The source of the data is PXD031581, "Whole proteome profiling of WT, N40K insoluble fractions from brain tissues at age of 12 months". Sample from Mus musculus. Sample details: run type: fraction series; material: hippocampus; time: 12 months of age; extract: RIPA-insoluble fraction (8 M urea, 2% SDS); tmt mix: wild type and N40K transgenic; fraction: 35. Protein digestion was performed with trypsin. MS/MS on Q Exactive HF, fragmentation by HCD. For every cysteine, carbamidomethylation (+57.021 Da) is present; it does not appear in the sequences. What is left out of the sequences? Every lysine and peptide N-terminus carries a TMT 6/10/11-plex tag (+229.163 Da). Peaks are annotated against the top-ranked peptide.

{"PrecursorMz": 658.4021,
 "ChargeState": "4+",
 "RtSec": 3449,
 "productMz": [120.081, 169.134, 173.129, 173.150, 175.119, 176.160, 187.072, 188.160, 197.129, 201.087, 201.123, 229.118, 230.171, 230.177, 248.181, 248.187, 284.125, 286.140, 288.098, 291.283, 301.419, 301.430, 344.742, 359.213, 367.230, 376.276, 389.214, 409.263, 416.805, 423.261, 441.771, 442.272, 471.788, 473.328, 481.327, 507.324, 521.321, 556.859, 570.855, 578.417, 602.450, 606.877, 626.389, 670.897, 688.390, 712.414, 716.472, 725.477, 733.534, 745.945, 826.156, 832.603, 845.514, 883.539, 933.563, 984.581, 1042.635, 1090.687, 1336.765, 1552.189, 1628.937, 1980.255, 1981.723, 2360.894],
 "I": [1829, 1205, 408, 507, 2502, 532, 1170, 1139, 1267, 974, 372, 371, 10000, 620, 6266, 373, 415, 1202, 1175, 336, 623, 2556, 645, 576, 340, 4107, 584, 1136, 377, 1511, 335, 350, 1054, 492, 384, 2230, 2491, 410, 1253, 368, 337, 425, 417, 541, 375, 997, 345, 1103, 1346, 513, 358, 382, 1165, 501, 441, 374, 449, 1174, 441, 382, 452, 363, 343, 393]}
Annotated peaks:
376.276,y1 +K
733.534,y2 +K
832.603,y3 +V
416.805,y3^2
481.327,y4^2 +E
1090.687,y5 +E
745.945,y9^2
359.213,b1 +E
716.472,b2 +K
845.514,b3 +E
423.261,b3^2
471.788,b4^2 +P
521.321,b5^2 +V
570.855,b6^2 +V
670.897,b8^2 +AE
712.414,b9-18^2
230.171,cleaved tag
Best hit: EKEPVVAETVEEVKK, 0.99
Mass error: +3.0 ppm
Bond coverage: 12 of 14
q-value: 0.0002
Order taken from the database: A7-E8, T9-V10